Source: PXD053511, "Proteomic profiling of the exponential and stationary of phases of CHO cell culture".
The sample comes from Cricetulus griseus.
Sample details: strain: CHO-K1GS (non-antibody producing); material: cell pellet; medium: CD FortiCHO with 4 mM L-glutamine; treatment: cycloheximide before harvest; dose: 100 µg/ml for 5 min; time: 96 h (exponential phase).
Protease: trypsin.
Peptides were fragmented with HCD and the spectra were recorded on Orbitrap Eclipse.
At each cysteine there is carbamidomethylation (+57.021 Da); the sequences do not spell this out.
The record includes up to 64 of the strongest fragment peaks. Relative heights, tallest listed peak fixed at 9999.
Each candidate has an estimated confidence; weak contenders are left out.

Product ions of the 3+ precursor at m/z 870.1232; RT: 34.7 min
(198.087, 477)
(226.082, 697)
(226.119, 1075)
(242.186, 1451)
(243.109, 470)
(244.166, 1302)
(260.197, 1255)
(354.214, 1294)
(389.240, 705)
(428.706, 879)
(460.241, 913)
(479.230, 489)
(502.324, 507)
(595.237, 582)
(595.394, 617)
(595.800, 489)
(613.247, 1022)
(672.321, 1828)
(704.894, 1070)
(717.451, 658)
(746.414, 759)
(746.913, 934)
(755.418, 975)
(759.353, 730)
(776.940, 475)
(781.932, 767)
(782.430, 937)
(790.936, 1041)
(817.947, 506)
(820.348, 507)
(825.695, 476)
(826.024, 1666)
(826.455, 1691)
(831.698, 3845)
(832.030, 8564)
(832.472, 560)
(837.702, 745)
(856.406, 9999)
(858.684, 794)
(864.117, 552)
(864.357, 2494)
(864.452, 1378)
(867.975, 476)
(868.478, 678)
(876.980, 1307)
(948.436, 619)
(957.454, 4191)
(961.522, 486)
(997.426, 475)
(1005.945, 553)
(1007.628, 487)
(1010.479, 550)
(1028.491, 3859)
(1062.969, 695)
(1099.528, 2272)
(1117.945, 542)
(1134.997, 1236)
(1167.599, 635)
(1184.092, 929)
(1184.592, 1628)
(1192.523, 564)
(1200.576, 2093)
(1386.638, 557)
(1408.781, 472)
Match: KLPQKPTTLTNGETAATPSPDSEPK
Match probability: 99%
Could also be: none found
Modified residues: none
Elemental formula: C112H186N30O41
Theoretical neutral mass: 2607.3392 Da
Mass error: +3.3 ppm
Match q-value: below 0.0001
Protein: ATP-dependent RNA helicase (Ddx18, A0A9J7JSD0)
Taxon: Cricetulus griseus
Residues whose order the peaks leave open: K1-L2, P3-K5, P6-L9, T10-N11, G12-E13, P20-D21, S22-E23, P24-K25
Peak identities:
(198.087, 477) (n/a)
(226.082, 697) (n/a)
(226.119, 1075) (int PQ)
(242.186, 1451) (b2)
(243.109, 470) (n/a)
(244.166, 1302) (y2)
(260.197, 1255) (n/a)
(354.214, 1294) (int PQK)
(389.240, 705) (n/a)
(428.706, 879) (y8++)
(460.241, 913) (y4)
(479.230, 489) (y9++)
(502.324, 507) (n/a)
(595.237, 582) (n/a)
(595.394, 617) (b5)
(595.800, 489) (n/a)
(613.247, 1022) (int PSPDSE)
(672.321, 1828) (y6)
(704.894, 1070) (b13++)
(717.451, 658) (n/a)
(746.414, 759) (b14-H2O++)
(746.913, 934) (b14-H2O++ iso1)
(755.418, 975) (b14++)
(759.353, 730) (y7)
(776.940, 475) (n/a)
(781.932, 767) (b15-H2O++)
(782.430, 937) (b15-NH3++)
(790.936, 1041) (b15++)
(817.947, 506) (b16-NH3++)
(820.348, 507) (n/a)
(825.695, 476) (n/a)
(826.024, 1666) (n/a)
(826.455, 1691) (b16++)
(831.698, 3845) (n/a)
(832.030, 8564) (n/a)
(832.472, 560) (n/a)
(837.702, 745) (n/a)
(856.406, 9999) (y8)
(858.684, 794) (n/a)
(864.117, 552) (prec-H2O+++)
(864.357, 2494) (n/a)
(864.452, 1378) (prec-NH3+++)
(867.975, 476) (b17-H2O++)
(868.478, 678) (b17-H2O++ iso1)
(876.980, 1307) (b17++)
(948.436, 619) (n/a)
(957.454, 4191) (y9)
(961.522, 486) (n/a)
(997.426, 475) (n/a)
(1005.945, 553) (n/a)
(1007.628, 487) (b9)
(1010.479, 550) (y10-H2O)
(1028.491, 3859) (y10)
(1062.969, 695) (n/a)
(1099.528, 2272) (y11)
(1117.945, 542) (n/a)
(1134.997, 1236) (n/a)
(1167.599, 635) (n/a)
(1184.092, 929) (y23++)
(1184.592, 1628) (y23++ iso1)
(1192.523, 564) (n/a)
(1200.576, 2093) (y12)
(1386.638, 557) (y14)
(1408.781, 472) (b13)